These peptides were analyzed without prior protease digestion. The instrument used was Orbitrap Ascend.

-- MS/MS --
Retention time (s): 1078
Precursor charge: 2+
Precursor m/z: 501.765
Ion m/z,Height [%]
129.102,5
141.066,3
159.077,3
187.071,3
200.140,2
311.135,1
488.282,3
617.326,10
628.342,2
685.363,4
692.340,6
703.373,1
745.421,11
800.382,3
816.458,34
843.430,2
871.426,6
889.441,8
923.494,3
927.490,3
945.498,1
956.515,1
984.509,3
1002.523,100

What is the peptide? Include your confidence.
* GEAKEREAL, secure

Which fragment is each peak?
{"y4": 488.282, "y5 +E": 617.326, "y6 +K": 745.421, "y7 +A": 816.458, "y8 +E": 945.498, "b2 +GE": 187.071, "b7": 800.382, "b8 +A": 871.426, "y8-H2O": 927.490, "a2": 159.077, "a8": 843.430, "precursor": 1002.523}

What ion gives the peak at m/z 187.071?
m/z 187.071 corresponds to b2, i.e. the first 2 residues (GE), charge 1+.

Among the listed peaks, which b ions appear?
b2, b7 and b8.

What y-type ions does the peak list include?
y4, y5, y6, y7 and y8.